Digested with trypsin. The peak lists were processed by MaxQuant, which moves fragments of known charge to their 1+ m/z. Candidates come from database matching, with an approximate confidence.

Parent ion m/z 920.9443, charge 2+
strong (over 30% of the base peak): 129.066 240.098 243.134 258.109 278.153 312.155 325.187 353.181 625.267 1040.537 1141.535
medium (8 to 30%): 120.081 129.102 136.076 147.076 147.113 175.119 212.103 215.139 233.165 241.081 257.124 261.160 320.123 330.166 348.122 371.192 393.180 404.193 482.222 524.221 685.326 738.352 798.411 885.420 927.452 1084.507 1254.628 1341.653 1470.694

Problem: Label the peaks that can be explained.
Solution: 258.109 [b2+], 240.098 [b2-H2O+], 625.267 [y5+], 1141.535 [y10+], 353.181 [b3-H2O+], 129.066 [int. GA], 278.153 [y2+], 243.134 [int. IE], 312.155 [int. IES-H2O], 738.352 [y6+], 885.420 [y7+], 1341.653 [y12+], 120.081 [imm(F)], 524.221 [y4+], 147.113 [y1+], 261.160 [int. FI], 393.180 [y3+], 371.192 [b3+], 233.165 [int. FI-CO], 348.122 [int. TMD], 241.081 [b2-NH3+], 129.102 [y1-H2O+], 404.193 [int. GAQF], 257.124 [int. GAQ], 1254.628 [y11+], 215.139 [int. IT], 1470.694 [y13+], 330.166 [int. IES], 1084.507 [y9+], 482.222 [b4-H2O+]

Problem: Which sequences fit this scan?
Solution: EQIESLGAQFITMDMK
Estimated probability: 0.99